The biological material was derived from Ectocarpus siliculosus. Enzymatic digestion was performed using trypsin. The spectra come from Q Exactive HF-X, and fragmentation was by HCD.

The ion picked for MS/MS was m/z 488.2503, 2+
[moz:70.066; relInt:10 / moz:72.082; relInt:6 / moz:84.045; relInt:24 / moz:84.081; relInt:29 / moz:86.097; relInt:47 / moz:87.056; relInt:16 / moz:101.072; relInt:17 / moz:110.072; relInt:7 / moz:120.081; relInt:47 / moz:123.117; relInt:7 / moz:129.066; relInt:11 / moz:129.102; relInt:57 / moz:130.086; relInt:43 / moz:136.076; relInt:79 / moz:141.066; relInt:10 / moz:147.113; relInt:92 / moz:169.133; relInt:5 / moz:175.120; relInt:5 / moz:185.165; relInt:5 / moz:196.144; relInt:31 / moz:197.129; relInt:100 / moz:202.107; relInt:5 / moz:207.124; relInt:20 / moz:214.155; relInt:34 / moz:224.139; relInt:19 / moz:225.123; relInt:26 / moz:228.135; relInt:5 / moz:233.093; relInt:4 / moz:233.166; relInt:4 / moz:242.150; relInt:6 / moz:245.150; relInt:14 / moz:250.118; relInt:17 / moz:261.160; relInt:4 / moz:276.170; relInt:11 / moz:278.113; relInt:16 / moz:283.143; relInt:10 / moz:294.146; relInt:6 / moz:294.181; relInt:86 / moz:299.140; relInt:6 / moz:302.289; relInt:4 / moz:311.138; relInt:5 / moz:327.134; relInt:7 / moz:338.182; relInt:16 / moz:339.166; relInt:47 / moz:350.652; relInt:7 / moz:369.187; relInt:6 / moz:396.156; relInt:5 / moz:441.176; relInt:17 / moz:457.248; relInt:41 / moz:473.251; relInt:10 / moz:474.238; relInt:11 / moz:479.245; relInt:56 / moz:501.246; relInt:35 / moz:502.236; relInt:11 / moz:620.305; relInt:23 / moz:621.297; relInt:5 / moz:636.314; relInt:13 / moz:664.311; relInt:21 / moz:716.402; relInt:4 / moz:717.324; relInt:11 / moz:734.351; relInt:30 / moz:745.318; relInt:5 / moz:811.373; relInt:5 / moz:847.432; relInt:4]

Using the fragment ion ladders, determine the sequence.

The neutral mass is 974.486 Da for the 2+ precursor at m/z 488.2503.

For the y series, read from the C-terminus and start from water plus a proton (19.018):
y1 147.113: +128.095 = K
y2 294.181: +147.068 = F
y3 457.248: +163.067 = Y
y4 620.305: +163.057 = Y
y5 734.351: +114.046 = N
y6 847.432: +113.081 = L/I
Spacing between the final y ion and MH+: 128.06 = Q

Result: QLNYYFK, 974.486 Da (calculated). The masses do not tell L from I, so that choice is not read from the ladders.

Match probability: 99%
Assigned peaks: 84.045 [immonium Q-NH3] | 84.081 [immonium K-NH3] | 86.097 [immonium L/I] | 87.056 [immonium N] | 101.072 [a1] | 120.081 [immonium F] | 129.102 [y1-H2O] | 130.086 [y1-NH3] | 136.076 [immonium Y] | 147.113 [y1] | 214.155 [a2] | 224.139 [b2-H2O] | 225.123 [b2-NH3] | 228.135 [internal-LN] | 242.150 [b2] | 250.118 [internal-NY-CO] | 276.170 [y2-H2O] | 278.113 [internal-NY] | 283.143 [internal-YF-CO] | 294.181 [y2] | 299.140 [internal-YY-CO] | 311.138 [internal-YF] | 327.134 [internal-YY] | 338.182 [b3-H2O] | 339.166 [b3-NH3] | 441.176 [internal-NYY] | 457.248 [y3] | 479.245 [precursor-H2O++] | 501.246 [b4-H2O] | 620.305 [y4] | 664.311 [b5-H2O] | 717.324 [y5-NH3] | 734.351 [y5] | 811.373 [b6-H2O] | 847.432 [y6]